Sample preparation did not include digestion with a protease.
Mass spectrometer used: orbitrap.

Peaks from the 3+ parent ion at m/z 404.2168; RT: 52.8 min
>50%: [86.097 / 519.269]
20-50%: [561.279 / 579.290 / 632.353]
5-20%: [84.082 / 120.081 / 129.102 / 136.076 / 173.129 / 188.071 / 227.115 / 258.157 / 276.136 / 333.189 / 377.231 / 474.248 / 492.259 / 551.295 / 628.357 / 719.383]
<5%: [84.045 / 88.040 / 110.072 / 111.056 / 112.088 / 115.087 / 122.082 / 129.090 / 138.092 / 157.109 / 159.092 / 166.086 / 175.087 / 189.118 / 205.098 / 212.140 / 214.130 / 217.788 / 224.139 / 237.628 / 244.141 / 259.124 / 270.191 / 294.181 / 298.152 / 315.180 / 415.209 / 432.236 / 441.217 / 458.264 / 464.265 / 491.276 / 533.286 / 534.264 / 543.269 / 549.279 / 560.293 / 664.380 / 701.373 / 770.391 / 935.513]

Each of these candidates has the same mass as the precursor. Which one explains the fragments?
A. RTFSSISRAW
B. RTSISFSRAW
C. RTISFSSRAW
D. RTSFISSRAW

Candidate A, RTFSSISRAW. b and y ions that find a matching peak: 10 for A, 7 for B, 7 for C and 8 for D.

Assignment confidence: 99%
Marked peaks: imm(L/I) (86.097), imm(R-17) (112.088), imm(F) (120.081), imm(W) (159.092), y1 (205.098), b4-18^2+ (237.628), int. SR (244.141), b2 (258.157), y2 (276.136), int. SRA (315.180), a3 (377.231), y3-17 (415.209), y3 (432.236), a4 (464.265), b4-18 (474.248), b4 (492.259), y4 (519.269), a5 (551.295), b5-18 (561.279), b5 (579.290), y5 (632.353), y6-18 (701.373), y6 (719.383), b8 (935.513)